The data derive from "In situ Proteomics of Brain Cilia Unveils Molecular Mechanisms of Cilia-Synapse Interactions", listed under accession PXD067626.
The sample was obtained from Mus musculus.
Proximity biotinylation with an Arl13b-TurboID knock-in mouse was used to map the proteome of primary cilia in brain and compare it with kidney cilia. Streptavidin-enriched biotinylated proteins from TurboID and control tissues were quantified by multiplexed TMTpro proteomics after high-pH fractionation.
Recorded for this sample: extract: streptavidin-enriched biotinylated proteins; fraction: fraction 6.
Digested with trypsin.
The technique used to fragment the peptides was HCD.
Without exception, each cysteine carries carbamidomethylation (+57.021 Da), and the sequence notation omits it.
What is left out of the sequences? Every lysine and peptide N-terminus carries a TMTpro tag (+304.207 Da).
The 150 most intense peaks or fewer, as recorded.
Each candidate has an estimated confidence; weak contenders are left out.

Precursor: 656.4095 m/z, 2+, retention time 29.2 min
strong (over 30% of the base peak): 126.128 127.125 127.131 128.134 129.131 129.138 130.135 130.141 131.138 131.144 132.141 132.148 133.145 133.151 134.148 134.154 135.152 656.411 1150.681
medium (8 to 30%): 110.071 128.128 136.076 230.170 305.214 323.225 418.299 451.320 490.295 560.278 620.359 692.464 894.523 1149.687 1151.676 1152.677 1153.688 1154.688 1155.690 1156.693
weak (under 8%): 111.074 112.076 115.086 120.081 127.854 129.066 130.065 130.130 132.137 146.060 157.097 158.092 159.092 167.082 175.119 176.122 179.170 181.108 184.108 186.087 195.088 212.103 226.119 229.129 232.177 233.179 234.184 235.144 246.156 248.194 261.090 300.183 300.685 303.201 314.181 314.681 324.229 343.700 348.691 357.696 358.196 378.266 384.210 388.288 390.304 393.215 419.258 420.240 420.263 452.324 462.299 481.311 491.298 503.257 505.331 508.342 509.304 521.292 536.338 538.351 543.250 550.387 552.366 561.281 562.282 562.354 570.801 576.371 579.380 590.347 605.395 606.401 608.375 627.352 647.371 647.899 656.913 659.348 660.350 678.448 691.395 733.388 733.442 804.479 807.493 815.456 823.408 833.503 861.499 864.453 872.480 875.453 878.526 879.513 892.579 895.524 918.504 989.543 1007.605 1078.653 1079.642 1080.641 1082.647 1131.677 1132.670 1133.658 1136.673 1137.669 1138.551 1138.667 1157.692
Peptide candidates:
1) ISDLAGK, probability 99%
PTMs: only the fixed ones
Molecular formula: C46[13C]14H104N10[15N]4O17
Bond coverage: 6 of 6
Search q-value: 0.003
From protein: MICOS complex subunit Mic60 (Immt, Q8CAQ8)
Organism: Mus musculus
Precursor neutral mass: 1310.804 Da
Order taken from the database: none
Explained peaks: 656.411 = precursor^2; 134.154 = reporter; 135.152 = reporter; 129.131 = reporter; 128.134 = reporter; 134.148 = reporter; 131.138 = reporter; 126.128 = reporter; 131.144 = reporter; 133.151 = reporter; 129.138 = reporter; 133.145 = reporter; 132.141 = reporter; 130.135 = reporter; 132.148 = reporter; 127.125 = reporter; 130.141 = reporter; 127.131 = reporter; 128.128 = reporter; 451.320 = y1; 620.359 = b3; 692.464 = y4; 418.299 = b1; 305.214 = tag ion; 894.523 = y6; 861.499 = b6; 733.442 = b4; 656.913 = precursor^2+i; 508.342 = y2; 579.380 = y3; 505.331 = b2; 390.304 = a1; 807.493 = y5; 804.479 = b5; 833.503 = a6; 895.524 = y6+i; 562.354 = y3-NH3; 452.324 = y1+i; 132.137 = reporter; 130.130 = reporter; 647.899 = precursor-NH3^2